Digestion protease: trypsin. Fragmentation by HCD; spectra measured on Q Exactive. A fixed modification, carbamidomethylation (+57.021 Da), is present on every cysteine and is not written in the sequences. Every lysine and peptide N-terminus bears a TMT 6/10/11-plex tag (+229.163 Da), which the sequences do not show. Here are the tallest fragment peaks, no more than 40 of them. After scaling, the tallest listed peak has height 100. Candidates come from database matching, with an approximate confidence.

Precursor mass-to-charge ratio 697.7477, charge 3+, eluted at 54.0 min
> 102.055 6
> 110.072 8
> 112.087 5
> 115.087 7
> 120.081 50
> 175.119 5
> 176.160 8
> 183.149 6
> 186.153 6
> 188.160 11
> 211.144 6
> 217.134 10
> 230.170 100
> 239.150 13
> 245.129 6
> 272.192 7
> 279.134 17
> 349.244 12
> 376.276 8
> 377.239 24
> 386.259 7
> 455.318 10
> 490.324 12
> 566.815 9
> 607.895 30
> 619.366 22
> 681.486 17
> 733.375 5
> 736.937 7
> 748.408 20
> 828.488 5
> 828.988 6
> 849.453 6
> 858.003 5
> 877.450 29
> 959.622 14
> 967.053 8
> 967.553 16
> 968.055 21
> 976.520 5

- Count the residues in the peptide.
  A total of 13 residues.

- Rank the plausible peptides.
  FLEEEVRPLLKPY (prob. 0.99)

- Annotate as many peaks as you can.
  279.134: y2
959.622: y6
607.895: y8++
736.937: y10++
858.003: y12++
377.239: b1
490.324: b2
619.366: b3
748.408: b4
877.450: b5
976.520: b6
566.815: b7++
349.244: a1
849.453: a5
183.149: internal PL-CO
211.144: internal PL
455.318: internal KP
681.486: internal PLLK
102.055: imm(E)
112.087: imm(R-NH3)
120.081: imm(F)
230.170: intact tag

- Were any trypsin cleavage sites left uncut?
  None.